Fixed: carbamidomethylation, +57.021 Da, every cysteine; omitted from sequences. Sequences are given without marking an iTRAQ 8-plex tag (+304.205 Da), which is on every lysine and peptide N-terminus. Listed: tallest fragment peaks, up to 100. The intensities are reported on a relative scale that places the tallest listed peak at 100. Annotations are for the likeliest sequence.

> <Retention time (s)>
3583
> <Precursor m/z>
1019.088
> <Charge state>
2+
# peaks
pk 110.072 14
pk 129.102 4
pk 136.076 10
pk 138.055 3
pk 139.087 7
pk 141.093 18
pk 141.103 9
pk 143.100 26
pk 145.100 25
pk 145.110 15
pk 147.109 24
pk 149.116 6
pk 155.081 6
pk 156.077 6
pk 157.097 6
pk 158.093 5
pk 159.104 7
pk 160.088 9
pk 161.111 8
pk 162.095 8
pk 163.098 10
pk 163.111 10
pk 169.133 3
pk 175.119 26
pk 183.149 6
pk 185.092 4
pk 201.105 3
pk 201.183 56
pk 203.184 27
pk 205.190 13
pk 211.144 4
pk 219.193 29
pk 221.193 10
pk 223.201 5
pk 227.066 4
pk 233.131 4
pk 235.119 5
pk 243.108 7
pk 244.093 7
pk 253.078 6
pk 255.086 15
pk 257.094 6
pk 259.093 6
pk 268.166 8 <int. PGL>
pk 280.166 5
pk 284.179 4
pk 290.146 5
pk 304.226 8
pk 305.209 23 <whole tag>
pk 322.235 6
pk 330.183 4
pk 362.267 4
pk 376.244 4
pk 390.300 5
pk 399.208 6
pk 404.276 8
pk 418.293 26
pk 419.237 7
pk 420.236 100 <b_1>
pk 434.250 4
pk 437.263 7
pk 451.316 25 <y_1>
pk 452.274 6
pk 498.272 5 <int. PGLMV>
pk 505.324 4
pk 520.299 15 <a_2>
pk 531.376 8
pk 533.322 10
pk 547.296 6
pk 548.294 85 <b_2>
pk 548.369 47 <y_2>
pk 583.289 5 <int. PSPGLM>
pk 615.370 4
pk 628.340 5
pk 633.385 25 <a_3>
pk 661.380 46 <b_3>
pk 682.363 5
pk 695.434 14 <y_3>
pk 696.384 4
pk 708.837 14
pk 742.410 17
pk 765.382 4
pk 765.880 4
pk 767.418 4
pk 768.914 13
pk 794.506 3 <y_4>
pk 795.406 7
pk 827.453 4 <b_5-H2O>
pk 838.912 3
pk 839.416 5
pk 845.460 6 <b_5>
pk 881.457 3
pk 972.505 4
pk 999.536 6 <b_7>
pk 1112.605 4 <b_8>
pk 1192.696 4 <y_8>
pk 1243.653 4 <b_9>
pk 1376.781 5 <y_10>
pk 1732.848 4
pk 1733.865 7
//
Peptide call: DQIPSPGLMVFPK, confident
PTMs: only the fixed ones
Calculated mass: 2036.1590 Da
Share of listed intensity explained: 38%
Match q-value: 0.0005
From protein: Sodium/potassium-transporting ATPase subunit beta-3 (ATP1B3, P54709)
Protein's organism: Homo sapiens
Measured neutral mass: 2036.161 Da

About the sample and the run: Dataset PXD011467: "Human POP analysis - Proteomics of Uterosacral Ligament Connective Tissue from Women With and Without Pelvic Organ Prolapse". Source organism: Homo sapiens. Sample details: material: uterosacral ligament connective tissue. Proteins were subjected to digestion with trypsin. Source instrument: Q Exactive.